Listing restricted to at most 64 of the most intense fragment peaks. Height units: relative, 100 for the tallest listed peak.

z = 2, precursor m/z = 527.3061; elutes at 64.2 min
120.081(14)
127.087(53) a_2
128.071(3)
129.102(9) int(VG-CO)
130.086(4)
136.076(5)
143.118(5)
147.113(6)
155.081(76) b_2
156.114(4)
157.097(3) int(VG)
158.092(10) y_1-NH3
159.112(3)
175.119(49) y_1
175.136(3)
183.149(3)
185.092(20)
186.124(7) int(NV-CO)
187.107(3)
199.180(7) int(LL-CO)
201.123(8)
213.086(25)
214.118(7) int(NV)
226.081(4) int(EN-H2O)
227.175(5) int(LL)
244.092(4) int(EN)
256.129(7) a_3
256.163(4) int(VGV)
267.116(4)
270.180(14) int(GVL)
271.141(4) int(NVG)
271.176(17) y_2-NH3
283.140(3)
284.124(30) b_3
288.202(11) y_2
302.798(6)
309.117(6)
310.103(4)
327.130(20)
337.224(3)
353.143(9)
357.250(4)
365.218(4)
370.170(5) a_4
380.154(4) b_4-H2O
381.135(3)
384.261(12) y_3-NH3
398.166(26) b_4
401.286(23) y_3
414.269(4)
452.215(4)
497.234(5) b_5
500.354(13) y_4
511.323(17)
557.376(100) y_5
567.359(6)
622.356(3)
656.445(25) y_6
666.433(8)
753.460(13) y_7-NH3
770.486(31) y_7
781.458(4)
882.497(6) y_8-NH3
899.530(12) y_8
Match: [+26.0157]-AGENVGVLLR
Est. probability: 85%
Other candidates: none found
Monoisotopic mass: 1052.5978 Da; Precursor mass error: -0.2 ppm; Backbone bonds with an ion: 8 of 9; Protein's organism: Proteus mirabilis; Neutral mass: 1052.598 Da; Residues the ladder does not order: A1-G2

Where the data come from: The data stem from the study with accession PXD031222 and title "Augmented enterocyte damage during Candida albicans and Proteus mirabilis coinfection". Species listed for the study: Candida albicans and Proteus mirabilis HI4320. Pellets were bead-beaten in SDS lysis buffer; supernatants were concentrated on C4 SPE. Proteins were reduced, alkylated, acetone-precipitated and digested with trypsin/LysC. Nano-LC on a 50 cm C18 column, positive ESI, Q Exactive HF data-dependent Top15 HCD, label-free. Conditions of this sample: strain: HI4320; medium: KBM cell culture medium; treatment: none (unconditioned medium); time: 5 h. The proteins had been digested by trypsin. Analysis was carried out on Q Exactive HF.